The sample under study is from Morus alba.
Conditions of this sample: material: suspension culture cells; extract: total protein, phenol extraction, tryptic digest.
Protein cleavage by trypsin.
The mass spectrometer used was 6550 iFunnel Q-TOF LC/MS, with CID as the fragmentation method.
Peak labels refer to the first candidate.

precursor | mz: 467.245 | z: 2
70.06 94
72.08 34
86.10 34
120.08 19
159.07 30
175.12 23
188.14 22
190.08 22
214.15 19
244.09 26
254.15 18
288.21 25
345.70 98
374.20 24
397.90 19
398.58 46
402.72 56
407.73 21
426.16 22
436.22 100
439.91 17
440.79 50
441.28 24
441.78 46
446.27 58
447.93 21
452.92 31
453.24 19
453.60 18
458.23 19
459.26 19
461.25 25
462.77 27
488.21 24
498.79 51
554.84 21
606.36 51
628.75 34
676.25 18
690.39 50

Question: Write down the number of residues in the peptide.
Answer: Its length is 9 residues.

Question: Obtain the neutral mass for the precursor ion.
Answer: Computed: 932.475 Da. Method: (m/z − 1.00728) × 2.

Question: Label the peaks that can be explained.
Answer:
y1 175.12
y2 288.21
y4 446.27
y6 690.39
y6(2+) 345.70
y8(2+) 402.72
b3 244.09
b5 488.21
a2 159.07
prec-H2O(2+) 458.23
imm P 70.06
imm L/I 86.10
imm F 120.08

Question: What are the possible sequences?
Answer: [+27.9949]-TGGPFGTIR, probability 85%; none of these, probability 15%